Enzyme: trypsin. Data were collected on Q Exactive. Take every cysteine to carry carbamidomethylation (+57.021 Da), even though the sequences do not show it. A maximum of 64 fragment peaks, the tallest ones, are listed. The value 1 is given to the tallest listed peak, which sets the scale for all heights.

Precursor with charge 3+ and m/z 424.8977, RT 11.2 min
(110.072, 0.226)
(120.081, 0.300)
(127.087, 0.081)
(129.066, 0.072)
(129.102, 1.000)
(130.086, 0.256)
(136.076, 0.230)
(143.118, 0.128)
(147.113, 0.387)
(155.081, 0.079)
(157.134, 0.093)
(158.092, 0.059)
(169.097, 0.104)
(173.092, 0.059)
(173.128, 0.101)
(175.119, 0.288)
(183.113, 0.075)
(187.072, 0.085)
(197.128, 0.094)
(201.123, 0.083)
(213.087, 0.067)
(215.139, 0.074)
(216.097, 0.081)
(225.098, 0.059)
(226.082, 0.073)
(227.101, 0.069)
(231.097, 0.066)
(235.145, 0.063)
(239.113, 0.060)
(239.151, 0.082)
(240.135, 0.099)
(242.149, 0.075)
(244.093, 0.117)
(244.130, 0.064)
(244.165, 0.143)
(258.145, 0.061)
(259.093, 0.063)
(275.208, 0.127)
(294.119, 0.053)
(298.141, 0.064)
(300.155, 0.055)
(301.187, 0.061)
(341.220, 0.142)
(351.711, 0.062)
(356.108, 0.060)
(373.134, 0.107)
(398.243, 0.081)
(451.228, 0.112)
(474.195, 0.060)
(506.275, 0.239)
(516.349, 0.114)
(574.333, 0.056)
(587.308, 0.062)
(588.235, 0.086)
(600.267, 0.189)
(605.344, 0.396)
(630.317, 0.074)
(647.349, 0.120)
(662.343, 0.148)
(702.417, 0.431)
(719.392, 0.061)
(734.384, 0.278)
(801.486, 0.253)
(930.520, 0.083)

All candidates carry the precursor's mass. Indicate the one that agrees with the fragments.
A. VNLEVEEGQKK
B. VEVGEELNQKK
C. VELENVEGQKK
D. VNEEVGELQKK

D - VNEEVGELQKK. Count the b and y ions that match: 3 for A, 3 for B, 3 for C and 8 for D.

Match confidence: near certain, 99%
Fragment assignments: y1 at 147.11; y2 at 275.21; y4 at 516.35; y6 at 702.42; y6²⁺ at 351.71; y7 at 801.49; y8 at 930.52; y10²⁺ at 587.31; y1-H2O at 129.10; y1-NH3 at 130.09; int GEL at 300.16; int NEE at 373.13